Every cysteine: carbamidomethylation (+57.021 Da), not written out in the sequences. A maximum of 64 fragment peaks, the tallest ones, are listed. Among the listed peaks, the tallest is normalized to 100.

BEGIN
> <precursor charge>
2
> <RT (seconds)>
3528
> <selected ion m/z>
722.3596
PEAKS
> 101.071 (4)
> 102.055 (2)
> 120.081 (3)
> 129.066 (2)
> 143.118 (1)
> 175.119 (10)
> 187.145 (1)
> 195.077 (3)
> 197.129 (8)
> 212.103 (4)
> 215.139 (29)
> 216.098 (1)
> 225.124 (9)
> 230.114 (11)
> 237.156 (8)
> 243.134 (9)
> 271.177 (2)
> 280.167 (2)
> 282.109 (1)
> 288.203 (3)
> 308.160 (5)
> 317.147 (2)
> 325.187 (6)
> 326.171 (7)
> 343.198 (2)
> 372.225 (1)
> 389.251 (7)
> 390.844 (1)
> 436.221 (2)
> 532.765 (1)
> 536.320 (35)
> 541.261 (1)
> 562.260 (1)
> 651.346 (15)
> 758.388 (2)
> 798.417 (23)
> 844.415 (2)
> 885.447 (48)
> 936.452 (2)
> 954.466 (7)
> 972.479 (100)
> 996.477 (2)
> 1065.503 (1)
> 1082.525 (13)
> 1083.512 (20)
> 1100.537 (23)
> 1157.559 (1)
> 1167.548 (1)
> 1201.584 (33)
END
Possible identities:
  ELTQSSFDFTIR - 0.99
Precursor mass error: +0.3 ppm
Cleavages seen: 10 of 11
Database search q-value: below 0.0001
Protein match: Lipoprotein (FUT82_06000, A0A0B7GR82)
Location: 176-187
Observed mass: 1442.705 Da
Peaks accounted for:
ion	m/z
imm. Q	101.071
a_1	102.055
imm. F	120.081
y_1	175.119
int(TQ-18)	212.103
a_2	215.139
int(QS)	216.098
b_2-18	225.124
int(TQ)	230.114
b_2	243.134
y_2-17	271.177
y_2	288.203
int(TQS)	317.147
int(LTQ-18)	325.187
b_3-18	326.171
int(LTQ)	343.198
y_3-17	372.225
y_3	389.251
y_4	536.320
b_5-18	541.261
y_5	651.346
y_6	798.417
y_7	885.447
y_8-18	954.466
y_8	972.479
y_9-18	1082.525
y_9-17	1083.512
y_9	1100.537
y_10	1201.584

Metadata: Conditions of this sample: organism: Treponema phagedenis; material: cell pellet. Digestion of the proteins employed trypsin. Note that the instrument was Q Exactive.